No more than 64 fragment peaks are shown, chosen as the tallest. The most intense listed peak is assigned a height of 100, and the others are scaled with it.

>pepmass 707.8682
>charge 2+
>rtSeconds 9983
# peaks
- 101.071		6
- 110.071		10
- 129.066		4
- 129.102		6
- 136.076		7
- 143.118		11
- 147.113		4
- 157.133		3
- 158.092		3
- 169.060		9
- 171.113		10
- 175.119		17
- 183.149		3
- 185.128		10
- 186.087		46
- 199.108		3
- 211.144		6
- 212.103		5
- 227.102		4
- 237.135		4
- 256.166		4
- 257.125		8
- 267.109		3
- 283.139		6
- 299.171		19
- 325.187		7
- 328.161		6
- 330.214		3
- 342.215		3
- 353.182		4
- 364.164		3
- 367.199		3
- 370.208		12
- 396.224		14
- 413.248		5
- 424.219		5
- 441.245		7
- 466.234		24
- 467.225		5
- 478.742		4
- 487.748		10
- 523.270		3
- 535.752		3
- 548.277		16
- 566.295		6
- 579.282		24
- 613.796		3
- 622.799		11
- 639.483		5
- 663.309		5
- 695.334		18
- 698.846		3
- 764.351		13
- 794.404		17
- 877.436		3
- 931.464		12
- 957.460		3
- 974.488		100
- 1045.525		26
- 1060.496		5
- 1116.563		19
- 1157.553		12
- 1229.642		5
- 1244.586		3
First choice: GQLAAPLTN(+0.98)ASSQR
Confidence: secure
Error: +0.5 ppm
Bond coverage: 9 of 13
Organism: Homo sapiens
Ion assignments: {"immonium Q": 101.071, "int(LA-CO)": 157.133, "a2": 158.092, "b2-NH3": 169.060, "y1": 175.119, "int(PL-CO)": 183.149, "int(LA)": 185.128, "b2": 186.087, "int(PL)": 211.144, "int(LAA)": 256.166, "b3": 299.171, "a4": 342.215, "b4-NH3": 353.182, "b4": 370.208, "a5": 413.248, "b5-NH3": 424.219, "b5": 441.245, "y9-H2O++": 478.742, "y9++": 487.748, "y10++": 523.270, "y5": 548.277, "y6": 663.309, "y7": 764.351, "y8": 877.436, "y9-NH3": 957.460, "y9": 974.488, "y10": 1045.525, "y11": 1116.563, "y12": 1229.642}

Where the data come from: The sample derives from Homo sapiens. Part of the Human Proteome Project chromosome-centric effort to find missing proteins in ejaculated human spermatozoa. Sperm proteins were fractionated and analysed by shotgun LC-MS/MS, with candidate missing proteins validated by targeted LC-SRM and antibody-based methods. The peptides come from proteins digested with trypsin. The fragmentation method was HCD.